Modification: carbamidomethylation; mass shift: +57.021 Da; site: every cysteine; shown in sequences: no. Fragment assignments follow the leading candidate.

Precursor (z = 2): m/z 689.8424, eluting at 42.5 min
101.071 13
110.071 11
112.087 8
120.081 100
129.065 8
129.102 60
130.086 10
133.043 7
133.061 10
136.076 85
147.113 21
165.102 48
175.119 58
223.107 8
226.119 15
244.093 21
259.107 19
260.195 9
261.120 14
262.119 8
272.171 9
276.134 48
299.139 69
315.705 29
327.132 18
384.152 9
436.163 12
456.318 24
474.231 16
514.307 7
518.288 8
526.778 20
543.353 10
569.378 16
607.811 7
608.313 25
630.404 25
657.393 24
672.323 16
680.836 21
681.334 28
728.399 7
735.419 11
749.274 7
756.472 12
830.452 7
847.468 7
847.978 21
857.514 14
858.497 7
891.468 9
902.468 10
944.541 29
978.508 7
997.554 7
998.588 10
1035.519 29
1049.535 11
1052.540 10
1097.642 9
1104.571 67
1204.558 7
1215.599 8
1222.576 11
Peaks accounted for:
ion	m/z
Imm-R-NH3	112.087
Imm-Y	136.076
y_1	175.119
a_2	299.139
y_5++	315.705
b_2	327.132
b_3	384.152
y_4-NH3	514.307
y_9++	526.778
y_10++	608.313
y_5	630.404
p-H2O++	680.836
p-NH3++	681.334
y_6-NH3	728.399
b_6	749.274
y_7-NH3	891.468
y_8-NH3	978.508
y_9-NH3	1035.519
y_9	1052.540
b_10	1204.558
y_10	1215.599
Plausible peptides:
1. YYGSYDVLSRR, near certain, 99%
Chemical formula: C62H91N17O19
Theoretical neutral mass: 1377.6677 Da
Share of listed intensity explained: 38%
Cleavages seen: 5 of 10
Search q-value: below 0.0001
Protein match: Uncharacterized protein (A0A7M7TCF4)
Position in protein: 397-407
Species: Nasonia vitripennis
Neutral mass: 1377.670 Da
Probably mixed in: FQCSTVNSPVLK/2 at m/z 690.35, with y_1 147.113, y_2 260.195, b_2 276.134, b_3 436.163, y_4 456.318, y_6 657.393, y_9 944.541, y_10 1104.571

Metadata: The sample was prepared from Nasonia vitripennis. Proteomic profiling of heads, legs and testes of Nasonia vitripennis males across four successive pupal stages (white, red-eyed white, bicolor, black nymph), with a focus on testis differentiation. Each tissue and stage was sampled as three independent pools of 64 wasps. Protein digestion was performed with trypsin. The instrument was Q Exactive HF.